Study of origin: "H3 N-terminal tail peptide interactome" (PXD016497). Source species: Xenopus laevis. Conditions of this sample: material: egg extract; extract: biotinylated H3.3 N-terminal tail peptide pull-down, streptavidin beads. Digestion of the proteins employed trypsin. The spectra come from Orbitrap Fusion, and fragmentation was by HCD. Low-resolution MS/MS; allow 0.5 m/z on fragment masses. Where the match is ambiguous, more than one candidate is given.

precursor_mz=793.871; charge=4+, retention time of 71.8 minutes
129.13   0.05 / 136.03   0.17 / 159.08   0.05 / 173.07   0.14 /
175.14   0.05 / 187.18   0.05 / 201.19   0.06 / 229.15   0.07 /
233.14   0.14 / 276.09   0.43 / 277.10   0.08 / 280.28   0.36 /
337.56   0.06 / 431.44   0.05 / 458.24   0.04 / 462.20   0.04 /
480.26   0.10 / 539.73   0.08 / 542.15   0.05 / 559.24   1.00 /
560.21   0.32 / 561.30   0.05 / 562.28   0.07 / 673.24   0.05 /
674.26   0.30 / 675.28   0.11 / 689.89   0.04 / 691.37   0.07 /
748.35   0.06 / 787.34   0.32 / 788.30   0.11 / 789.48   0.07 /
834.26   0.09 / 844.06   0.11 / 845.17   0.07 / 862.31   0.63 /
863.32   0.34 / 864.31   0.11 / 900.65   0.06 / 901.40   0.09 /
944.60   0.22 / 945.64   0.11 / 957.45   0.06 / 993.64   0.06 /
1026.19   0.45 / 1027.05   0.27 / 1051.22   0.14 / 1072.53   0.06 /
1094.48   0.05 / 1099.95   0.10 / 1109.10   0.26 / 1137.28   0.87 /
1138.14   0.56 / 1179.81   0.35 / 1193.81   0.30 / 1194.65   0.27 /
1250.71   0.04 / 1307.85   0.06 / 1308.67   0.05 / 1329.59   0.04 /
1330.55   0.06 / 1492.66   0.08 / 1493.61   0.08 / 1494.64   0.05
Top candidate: RFEEEGNPYYSSARLWDDGIIDPADTR (99%)
PTMs: none | Theoretical neutral mass: 3171.4534 Da | Intensity explained: 67% | Cleavages seen: 19 of 26 | Measured neutral mass: 3171.455 Da
Ion assignments: a1 (129.13), Imm-Y (136.03), Imm-W (159.08), y1 (175.14), y2 (276.09), y5^2 (280.28), y4 (462.20), b8^2 (480.26), y5 (559.24), y5 iso1 (560.21), b4 (562.28), b5-18 (673.24), y6 (674.26), y6 iso1 (675.28), b5 (691.37), b6 (748.35), y7 (787.34), y7 iso1 (788.30), b14^2 (844.06), b7 (862.31), b7 iso1 (863.32), y16^2 (901.40), y17^2 (944.60), y9 (957.45), b16^2 (993.64), y18^2 (1026.19), b17^2 (1051.22), y10 (1072.53), a9 (1094.48), b18-17^2 or b18-18^2 (1099.95), b19^2 (1137.28), b20^2 (1193.81)